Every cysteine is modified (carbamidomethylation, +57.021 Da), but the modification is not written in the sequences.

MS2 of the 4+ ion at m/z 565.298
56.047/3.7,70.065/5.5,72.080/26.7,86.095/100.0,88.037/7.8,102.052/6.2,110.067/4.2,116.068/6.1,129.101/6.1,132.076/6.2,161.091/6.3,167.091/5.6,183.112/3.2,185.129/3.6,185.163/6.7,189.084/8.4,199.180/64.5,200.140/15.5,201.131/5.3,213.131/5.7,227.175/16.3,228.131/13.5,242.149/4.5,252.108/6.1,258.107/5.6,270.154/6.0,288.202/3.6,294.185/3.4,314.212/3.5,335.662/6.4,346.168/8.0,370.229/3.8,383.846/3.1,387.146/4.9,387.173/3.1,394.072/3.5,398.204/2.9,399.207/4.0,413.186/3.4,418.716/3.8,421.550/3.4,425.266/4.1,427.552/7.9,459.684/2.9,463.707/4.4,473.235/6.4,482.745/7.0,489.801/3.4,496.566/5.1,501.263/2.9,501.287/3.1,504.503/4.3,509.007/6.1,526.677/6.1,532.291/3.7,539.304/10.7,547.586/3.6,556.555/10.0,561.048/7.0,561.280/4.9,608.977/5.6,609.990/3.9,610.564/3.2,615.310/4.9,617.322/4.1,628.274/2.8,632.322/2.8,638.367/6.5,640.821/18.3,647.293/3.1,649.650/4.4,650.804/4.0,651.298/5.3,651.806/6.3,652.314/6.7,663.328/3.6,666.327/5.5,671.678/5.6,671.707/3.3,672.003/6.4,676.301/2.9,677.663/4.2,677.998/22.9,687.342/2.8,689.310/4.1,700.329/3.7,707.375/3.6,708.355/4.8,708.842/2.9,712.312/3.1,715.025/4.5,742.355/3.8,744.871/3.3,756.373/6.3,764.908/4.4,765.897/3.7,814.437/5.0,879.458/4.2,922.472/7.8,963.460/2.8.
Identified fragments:
86.095,imm L/I
199.180,a2
72.080,imm V
677.998,y19 3+
227.175,b2
539.304,y5
922.472,y17 2+
561.048,prec-NH3 4+
652.314,y12 2+ iso1
638.367,y6
756.373,y14-NH3 2+
651.806,y12 2+
252.108,int GGH
270.154,y5 2+
213.131,y3 2+
70.065,imm P
814.437,y15 2+
615.310,y17 3+
708.355,y13 2+
764.908,y14 2+
425.266,y3
418.716,y8-NH3 2+
288.202,y2
314.212,b3
Call: LISTSEVILPNSENTVGGHLR with a sodium ion in place of a proton (+21.982 Da) (unlocalised)
Confidence: fairly high
From protein: Stilbene synthase 4 (STS4, A0A1B2LQU7)
Residues: 247-267

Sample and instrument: Organism(s): Morus alba. The sample: material: suspension culture cells; extract: total protein, phenol extraction, tryptic digest. Digestion was done with trypsin. Instrument = 6550 iFunnel Q-TOF LC/MS; fragmentation = CID.